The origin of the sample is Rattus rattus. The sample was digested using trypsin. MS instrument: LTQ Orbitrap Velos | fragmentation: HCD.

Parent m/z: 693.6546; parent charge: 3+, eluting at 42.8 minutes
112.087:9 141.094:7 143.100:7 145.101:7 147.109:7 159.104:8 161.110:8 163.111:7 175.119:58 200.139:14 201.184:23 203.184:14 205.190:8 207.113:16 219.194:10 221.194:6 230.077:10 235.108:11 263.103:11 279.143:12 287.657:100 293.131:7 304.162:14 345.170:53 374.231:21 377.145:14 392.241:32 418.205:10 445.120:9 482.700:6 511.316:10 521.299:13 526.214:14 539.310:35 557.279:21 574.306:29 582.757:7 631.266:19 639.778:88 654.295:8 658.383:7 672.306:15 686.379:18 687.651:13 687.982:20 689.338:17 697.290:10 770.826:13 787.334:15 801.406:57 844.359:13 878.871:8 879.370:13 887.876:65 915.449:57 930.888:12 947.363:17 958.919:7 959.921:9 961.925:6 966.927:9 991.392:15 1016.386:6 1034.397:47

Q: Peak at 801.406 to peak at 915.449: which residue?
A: The two peaks differ by 114.043; this matches asparagine (N), residue mass 114.043.

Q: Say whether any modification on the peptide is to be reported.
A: Yes, the peptide has an iTRAQ 8-plex tag on the N-terminus and carbamidomethylation on C8.

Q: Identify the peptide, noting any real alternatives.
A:
1. (itraq8)-SFFDNISC(cam)DDNRER | very strong

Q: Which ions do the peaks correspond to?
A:
112.087: imm. R-NH3
175.119: y1
230.077: internal-DN
235.108: internal-FD-CO
263.103: internal-FD
279.143: y4-NH3²⁺
287.657: y4²⁺
304.162: y2
345.170: y5²⁺
377.145: internal-FDN
392.241: b1
482.700: y7²⁺
511.316: a2
521.299: b2-H2O
526.214: y8²⁺
539.310: b2
557.279: y4-NH3
574.306: y4
582.757: y9²⁺
631.266: y10-NH3²⁺
639.778: y10²⁺
658.383: a3
672.306: y5-NH3
686.379: b3
687.651: prec-H2O³⁺
687.982: prec-NH3³⁺
689.338: y5
697.290: y11²⁺
770.826: y12²⁺
787.334: y6-NH3
801.406: b4
844.359: y13²⁺
915.449: b5
947.363: y7-NH3
1034.397: y8-NH3

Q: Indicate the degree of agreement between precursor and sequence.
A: The theoretical m/z is 693.6550, which gives an error of -0.5 ppm.

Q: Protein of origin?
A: LSM14A mRNA processing body assembly factor (Lsm14a, A0A0G2JUK2, Rattus norvegicus), residues 368 to 381; the same sequence is also encoded elsewhere (other genes: 1).

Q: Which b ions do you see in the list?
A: b1, b2, b3, b4 and b5.